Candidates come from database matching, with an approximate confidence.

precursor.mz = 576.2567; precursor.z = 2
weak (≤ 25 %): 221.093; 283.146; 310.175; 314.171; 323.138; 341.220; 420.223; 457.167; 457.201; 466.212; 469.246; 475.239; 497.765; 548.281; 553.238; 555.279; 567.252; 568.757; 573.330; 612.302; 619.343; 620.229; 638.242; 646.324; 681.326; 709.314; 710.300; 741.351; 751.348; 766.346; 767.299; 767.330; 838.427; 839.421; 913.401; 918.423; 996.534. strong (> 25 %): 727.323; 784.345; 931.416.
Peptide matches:
1. GYFGN(+0.98)GSGTYK [0.99]
PTMs: deamidation on N5; Calculated mass: 1150.4931 Da; Error: +5.0 ppm; Matched intensity: 71%; Bond coverage: 6 of 10; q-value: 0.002; Precursor neutral mass: 1150.499 Da; Order not fixed by the main ion series: G1-Y2, S7-T9, Y10-K11
Ion assignments:
| m/z | ion |
|---|---|
| 221.093 | b2 |
| 310.175 | y2 |
| 457.201 | y9-H2O++ |
| 466.212 | y9++ |
| 555.279 | y5 |
| 567.252 | prec-H2O++ |
| 612.302 | y6 |
| 709.314 | y7-H2O |
| 710.300 | y7-NH3 |
| 727.323 | y7 |
| 766.346 | y8-H2O |
| 767.330 | y8-NH3 |
| 784.345 | y8 |
| 913.401 | y9-H2O |
| 931.416 | y9 |

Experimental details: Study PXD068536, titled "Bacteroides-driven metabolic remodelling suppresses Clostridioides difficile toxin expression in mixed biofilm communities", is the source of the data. Taxonomy: Phocaeicola dorei CL02T00C15. Conditions of this sample: strain: CL02T00C15; medium: SAB+ broth. For digestion, trypsin was used. Note that the instrument was timsTOF Pro.